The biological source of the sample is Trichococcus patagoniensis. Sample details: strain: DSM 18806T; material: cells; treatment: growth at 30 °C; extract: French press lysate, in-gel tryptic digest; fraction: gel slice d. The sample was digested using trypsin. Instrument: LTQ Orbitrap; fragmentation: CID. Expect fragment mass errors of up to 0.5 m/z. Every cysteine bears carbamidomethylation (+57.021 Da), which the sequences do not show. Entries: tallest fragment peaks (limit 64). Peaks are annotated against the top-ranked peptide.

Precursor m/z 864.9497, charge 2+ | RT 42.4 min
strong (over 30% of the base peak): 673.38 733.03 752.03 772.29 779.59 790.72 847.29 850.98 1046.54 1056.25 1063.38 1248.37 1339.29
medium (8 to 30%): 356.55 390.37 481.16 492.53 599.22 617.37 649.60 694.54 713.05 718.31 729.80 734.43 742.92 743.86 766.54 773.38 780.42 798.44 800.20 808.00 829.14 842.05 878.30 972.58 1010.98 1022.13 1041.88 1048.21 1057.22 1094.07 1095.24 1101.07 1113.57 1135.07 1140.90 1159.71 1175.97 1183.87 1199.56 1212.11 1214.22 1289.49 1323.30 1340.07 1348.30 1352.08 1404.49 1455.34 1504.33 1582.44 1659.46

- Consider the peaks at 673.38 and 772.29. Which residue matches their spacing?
  Gap of 98.91 observed, consistent with residue mass 99.07 for valine (V).

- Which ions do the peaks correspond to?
  673.38 (y6+), 772.29 (y7+), 1063.38 (y9+), 1248.37 (y11+), 779.59 (y14++), 481.16 (b5+), 1056.25 (b10+), 1339.29 (b13+), 1582.44 (b15+), 599.22 (y5-NH3+), 1095.24 (b11-H2O+), 773.38 (y7+ iso1), 1057.22 (b10+ iso1)

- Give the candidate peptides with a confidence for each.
  GNPLVNAMCVGLIDQK
Reliability: very strong, 99%
Competing matches: n/a

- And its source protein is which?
  Phosphoribosylformylglycinamidine synthase subunit PurL (purL, A0A2T5IIH5), residues 182 to 197.

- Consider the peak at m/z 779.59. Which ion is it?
  What appears at m/z 779.59 is y14++, namely the last 14 residues (PLVNAMCVGLIDQK), charge 2+.

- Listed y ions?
  y6, y7, y9, y11 and y14.